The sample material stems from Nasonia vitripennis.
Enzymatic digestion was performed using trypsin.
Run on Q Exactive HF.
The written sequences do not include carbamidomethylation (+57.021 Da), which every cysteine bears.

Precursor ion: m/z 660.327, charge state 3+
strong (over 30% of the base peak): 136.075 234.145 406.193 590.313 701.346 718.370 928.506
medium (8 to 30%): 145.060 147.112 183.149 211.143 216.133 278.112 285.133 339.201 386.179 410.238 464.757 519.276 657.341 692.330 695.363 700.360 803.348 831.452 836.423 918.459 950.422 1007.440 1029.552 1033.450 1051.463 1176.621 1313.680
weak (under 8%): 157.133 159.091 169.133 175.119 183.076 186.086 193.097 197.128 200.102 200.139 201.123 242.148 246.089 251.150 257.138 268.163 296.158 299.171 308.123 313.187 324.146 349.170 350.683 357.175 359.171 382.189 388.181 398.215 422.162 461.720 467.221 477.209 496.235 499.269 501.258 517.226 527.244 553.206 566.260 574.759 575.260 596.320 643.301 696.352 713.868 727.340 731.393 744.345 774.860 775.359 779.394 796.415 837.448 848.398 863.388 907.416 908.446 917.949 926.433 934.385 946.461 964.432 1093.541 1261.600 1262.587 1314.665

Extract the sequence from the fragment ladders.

Precursor m/z 660.327 at 3+ works out to 1977.959 Da neutral mass.

The y series goes from the C-terminus, and its starting value is water plus a proton (19.018):
y1 147.112: +128.094 = K
y2 234.145: +87.033 = S
y3 349.170: +115.025 = D
y4 406.193: +57.023 = G
y5 519.276: +113.083 = L/I
y6 590.313: +71.037 = A
y7 718.370: +128.057 = Q
y8 831.452: +113.082 = L/I
y9 928.506: +97.054 = P
y10 1029.552: +101.046 = T
y11 1176.621: +147.069 = F
y12 1313.680: +137.059 = H
Subtracting the last y ion from MH+: 665.29 = residues not identified by this step

The b ions, taken from the N-terminus, build up from a proton (1.007):
b2 145.060: +144.053 = a mass that would fit G + S
b3 308.123: +163.063 = Y
b4 422.162: +114.039 = N
b5 553.206: +131.044 = M
b7 803.348: +250.142 = a mass that would fit H + L/I
b8 950.422: +147.074 = F
b9 1051.463: +101.041 = T
b11 1261.600: +210.137 = a mass that would fit L/I + P

Across the two ladders, b 553.206 to the complement of y 1313.680: 113.09 = L/I

Reading, N- to C-terminus: [144.053 Da]YNMLHFTPLQALGDSK (unresolved stretches are given as masses). Read L as L or I.

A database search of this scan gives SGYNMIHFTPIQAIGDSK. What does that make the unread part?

The gap of 144.053 is SG, calculated 144.053.
Its calculated mass is 1977.962 Da, and the precursor gives 1977.959.

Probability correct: 0.99
Fragment assignments: 136.075 -> immonium Y; 145.060 -> b2; 147.112 -> y1; 183.149 -> int. PI-28; 200.102 -> int. QA; 211.143 -> int. PI; 216.133 -> y2-18; 234.145 -> y2; 242.148 -> int. IQ; 246.089 -> int. NM; 251.150 -> int. IH; 257.138 -> int. HF-28; 278.112 -> int. YN; 285.133 -> int. HF; 308.123 -> b3; 313.187 -> int. IQA; 339.201 -> int. PIQ; 349.170 -> y3; 350.683 -> y7-18^2; 357.175 -> int. AIGD; 359.171 -> int. NMI; 382.189 -> int. MIH; 386.179 -> int. HFT; 388.181 -> y4-18; 398.215 -> int. IHF; 406.193 -> y4; 410.238 -> int. PIQA; 422.162 -> b4; 464.757 -> y9^2; 496.235 -> int. NMIH; 517.226 -> b9-18^2; 519.276 -> y5; 553.206 -> b5; 574.759 -> b10^2; 575.260 -> b10^2+i; 590.313 -> y6; 657.341 -> y12^2; 700.360 -> y7-18; 701.346 -> y7-17; 718.370 -> y7; 803.348 -> b7; 831.452 -> y8; 836.423 -> y15^2; 917.949 -> y16^2; 918.459 -> y16^2+i; 928.506 -> y9; 946.461 -> y17^2; 950.422 -> b8; 1029.552 -> y10; 1033.450 -> b9-18; 1051.463 -> b9; 1176.621 -> y11; 1261.600 -> b11; 1313.680 -> y12